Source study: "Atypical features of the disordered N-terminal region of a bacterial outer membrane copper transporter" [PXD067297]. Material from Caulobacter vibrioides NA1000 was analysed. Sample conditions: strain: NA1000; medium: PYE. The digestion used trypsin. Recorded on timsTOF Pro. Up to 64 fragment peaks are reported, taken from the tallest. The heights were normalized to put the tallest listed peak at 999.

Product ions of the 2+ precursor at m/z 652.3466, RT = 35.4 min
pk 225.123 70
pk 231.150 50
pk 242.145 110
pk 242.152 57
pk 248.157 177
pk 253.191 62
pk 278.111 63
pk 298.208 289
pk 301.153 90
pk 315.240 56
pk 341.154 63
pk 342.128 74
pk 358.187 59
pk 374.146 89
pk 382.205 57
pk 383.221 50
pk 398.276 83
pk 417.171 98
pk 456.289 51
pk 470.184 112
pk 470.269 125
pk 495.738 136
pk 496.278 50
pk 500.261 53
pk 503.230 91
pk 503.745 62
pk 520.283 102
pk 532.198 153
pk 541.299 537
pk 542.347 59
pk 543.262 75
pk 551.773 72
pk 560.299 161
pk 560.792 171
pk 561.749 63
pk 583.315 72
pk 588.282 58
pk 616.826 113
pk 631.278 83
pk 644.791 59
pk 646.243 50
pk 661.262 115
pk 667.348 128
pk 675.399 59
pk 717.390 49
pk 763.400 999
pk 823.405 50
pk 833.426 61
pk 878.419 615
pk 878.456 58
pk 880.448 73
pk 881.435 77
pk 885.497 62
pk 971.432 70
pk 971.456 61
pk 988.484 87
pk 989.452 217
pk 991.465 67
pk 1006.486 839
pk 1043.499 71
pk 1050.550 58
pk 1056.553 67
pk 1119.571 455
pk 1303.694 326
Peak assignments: 763.40 (y6) | 1006.49 (y8) | 878.42 (y7) | 541.30 (b5) | 1119.57 (y9) | 1303.69 (precursor) | 298.21 (b3) | 989.45 (y8-NH3) | 248.16 (y2) | 560.30 (y9(2+)) | 616.83 (y10(2+)) | 520.28 (y4-NH3) | 988.48 (y8-H2O) | 342.13 (int DPE) | 551.77 (y9-NH3(2+)) | 1056.55 (b9) | 503.75 (y8(2+)) | 242.15 (int LQ) | 382.21 (y6(2+))
Best match: ALLQDPEW[Trp->Kynurenin]VTK - 85%
Molecular formula: C59H94N14O19
Intensity explained: 60%
Bond coverage: 6 of 10
Source protein: Old yellow enzyme (OYE)-family NADH:flavin oxidoreductase (CCNA_02213, A0A0H3C8H7)
Position in protein: 332-342
Order not fixed by the main ion series: P6-V9, T10-K11